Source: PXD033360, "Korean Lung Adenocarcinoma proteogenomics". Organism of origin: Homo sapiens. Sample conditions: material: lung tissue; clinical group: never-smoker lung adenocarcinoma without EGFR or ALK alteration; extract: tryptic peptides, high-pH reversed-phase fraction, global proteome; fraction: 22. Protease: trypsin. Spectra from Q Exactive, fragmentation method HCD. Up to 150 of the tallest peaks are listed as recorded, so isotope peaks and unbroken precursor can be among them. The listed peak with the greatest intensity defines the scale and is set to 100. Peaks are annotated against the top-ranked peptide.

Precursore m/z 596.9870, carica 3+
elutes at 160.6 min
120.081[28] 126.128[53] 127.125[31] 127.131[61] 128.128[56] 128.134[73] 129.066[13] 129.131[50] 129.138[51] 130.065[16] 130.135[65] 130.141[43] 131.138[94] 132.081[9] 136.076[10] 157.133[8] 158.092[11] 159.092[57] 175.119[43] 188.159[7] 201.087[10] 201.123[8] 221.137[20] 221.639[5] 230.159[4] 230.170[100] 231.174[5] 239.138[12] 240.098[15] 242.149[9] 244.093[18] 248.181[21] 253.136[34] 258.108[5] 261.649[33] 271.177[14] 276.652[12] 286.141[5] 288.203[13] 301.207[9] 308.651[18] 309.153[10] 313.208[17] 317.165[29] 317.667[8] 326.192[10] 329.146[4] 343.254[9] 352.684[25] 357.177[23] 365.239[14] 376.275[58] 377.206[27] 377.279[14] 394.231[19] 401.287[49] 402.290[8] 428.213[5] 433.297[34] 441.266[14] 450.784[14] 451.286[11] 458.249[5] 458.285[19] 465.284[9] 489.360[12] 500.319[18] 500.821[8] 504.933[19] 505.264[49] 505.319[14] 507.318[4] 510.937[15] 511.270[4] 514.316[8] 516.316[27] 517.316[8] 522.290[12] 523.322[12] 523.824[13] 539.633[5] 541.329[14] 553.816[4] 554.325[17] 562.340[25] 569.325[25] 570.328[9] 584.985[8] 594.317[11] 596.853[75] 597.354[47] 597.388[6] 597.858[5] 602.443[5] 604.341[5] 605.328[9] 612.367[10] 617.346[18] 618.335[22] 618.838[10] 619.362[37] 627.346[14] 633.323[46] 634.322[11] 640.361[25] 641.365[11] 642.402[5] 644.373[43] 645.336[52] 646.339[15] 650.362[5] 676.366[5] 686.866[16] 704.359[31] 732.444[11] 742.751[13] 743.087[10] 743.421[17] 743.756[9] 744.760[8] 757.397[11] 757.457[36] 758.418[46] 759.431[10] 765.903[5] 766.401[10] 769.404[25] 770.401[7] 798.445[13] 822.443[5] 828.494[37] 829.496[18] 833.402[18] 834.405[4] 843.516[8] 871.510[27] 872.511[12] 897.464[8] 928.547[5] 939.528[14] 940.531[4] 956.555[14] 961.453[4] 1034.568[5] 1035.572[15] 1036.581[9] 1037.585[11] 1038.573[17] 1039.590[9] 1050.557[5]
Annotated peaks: tag reporter = 126.128, tag reporter = 127.125, tag reporter = 127.131, tag reporter = 128.128, tag reporter = 128.134, tag reporter = 129.131, tag reporter = 129.138, tag reporter = 130.135, tag reporter = 130.141, tag reporter = 131.138, y1-NH3 = 158.092, y1 = 175.119, whole tag = 230.170, whole tag isotope = 231.174, y2-NH3 = 271.177, y2 = 288.203, internal QAE = 329.146, internal LQD = 357.177, b1 = 377.206, y3 = 401.287, y3 isotope = 402.290, internal ALQD = 428.213, b2-CH4SO = 441.266, b2 = 505.264, y4 = 516.316, y4 isotope = 517.316, b3-CH4SO = 569.325, b3-CH4SO isotope = 570.328, a3 = 605.328, y5-NH3 = 627.346, b3 = 633.323, b3 isotope = 634.322, b4-CH4SO = 640.361, b4-CH4SO isotope = 641.365, y5 = 644.373, a4 = 676.366, b4 = 704.359, y6 = 757.457, b5-CH4SO = 769.404, b5-CH4SO isotope = 770.401, y7 = 828.494, y7 isotope = 829.496, b5 = 833.402, b5 isotope = 834.405, b6-CH4SO = 897.464, y8-NH3 = 939.528, y8-NH3 isotope = 940.531, y8 = 956.555, b6 = 961.453
Suggested sequence: [TMT6plex]-M[Oxidation]QQAEQALQDILR
Estimated probability: 99%
Mods: a TMT 6/10/11-plex tag on the N-terminus and oxidation on M1
Intensity explained: 48%
Bonds covered: 12 of 12
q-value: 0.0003
Neutral mass: 1787.939 Da